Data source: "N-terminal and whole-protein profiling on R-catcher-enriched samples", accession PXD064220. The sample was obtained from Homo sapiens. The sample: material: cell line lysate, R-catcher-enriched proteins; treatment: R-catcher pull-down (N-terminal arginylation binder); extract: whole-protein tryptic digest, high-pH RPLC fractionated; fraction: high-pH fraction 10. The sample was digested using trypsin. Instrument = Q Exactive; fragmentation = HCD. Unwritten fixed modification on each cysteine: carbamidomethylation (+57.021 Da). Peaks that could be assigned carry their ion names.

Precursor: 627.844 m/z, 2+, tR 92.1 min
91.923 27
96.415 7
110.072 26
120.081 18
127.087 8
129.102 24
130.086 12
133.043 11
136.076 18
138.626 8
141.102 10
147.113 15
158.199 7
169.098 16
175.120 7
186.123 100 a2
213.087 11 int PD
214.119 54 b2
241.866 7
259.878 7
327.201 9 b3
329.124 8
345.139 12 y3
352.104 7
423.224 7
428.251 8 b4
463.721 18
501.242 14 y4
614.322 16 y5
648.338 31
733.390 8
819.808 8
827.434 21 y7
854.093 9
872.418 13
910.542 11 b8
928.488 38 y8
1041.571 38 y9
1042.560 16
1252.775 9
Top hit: NVLTNVLRPDN
Confidence: confident, 99%
Elemental formula: C53H91N17O18 | Backbone bonds with an ion: 6 of 10 | Organism: Homo sapiens | Termini: one end was not made by the enzyme